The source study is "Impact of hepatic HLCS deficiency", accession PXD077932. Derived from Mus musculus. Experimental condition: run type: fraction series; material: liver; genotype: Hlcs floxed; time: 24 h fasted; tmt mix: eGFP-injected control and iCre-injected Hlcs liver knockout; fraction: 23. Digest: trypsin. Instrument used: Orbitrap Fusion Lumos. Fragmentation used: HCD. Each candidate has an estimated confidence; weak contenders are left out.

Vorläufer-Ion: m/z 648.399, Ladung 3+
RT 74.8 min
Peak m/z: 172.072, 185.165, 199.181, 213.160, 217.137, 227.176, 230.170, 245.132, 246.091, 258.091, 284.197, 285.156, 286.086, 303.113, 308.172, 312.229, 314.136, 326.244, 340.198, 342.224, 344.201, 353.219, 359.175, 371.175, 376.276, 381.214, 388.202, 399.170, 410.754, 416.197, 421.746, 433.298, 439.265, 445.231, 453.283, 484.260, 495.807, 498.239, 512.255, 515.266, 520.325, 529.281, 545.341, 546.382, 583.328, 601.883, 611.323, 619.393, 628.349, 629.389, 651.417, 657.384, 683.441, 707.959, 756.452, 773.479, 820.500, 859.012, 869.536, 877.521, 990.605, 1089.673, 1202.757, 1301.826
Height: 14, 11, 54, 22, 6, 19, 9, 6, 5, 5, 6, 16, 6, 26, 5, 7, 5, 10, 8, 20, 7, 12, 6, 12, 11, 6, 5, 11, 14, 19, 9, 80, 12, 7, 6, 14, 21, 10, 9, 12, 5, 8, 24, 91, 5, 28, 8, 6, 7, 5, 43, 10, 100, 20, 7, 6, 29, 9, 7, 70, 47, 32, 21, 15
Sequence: LLGNMIVIVLGHHLGK(+229.16) (almost certain, 99%)
Modifications: a TMT 6/10/11-plex tag on K16 | Elemental formula: C87[13C]4H156N23[15N]O20S | Measured neutral mass: 1942.175 Da | Stretches of unproven order: none
Identified fragments: 172.072: int. GN | 185.165: int. IV-CO | 199.181: a(2) | 213.160: int. IV | 217.137: int. MI-CO | 227.176: b(2) | 230.170: cleaved tag | 245.132: int. MI | 246.091: int. NM | 284.197: b(3) | 285.156: int. LGN | 303.113: int. GNM | 308.172: int. LGH | 312.229: int. VIV | 326.244: int. IVI | 342.224: y(4) 2+ | 344.201: int. MIV | 359.175: int. NMI | 376.276: y(1) | 381.214: b(4)-NH3 | 410.754: y(5) 2+ | 416.197: int. LGNM | 433.298: y(2) | 439.265: y(6) 2+ | 445.231: int. LGHH | 495.807: y(7) 2+ | 512.255: b(5)-NH3 | 529.281: b(5) | 545.341: y(8) 2+ | 546.382: y(3) | 601.883: y(9) 2+ | 651.417: y(10) 2+ | 683.441: y(4) | 707.959: y(11) 2+ | 773.479: y(12) 2+ | 820.500: y(5) | 859.012: y(14) 2+ | 877.521: y(6) | 990.605: y(7) | 1089.673: y(8) | 1202.757: y(9) | 1301.826: y(10)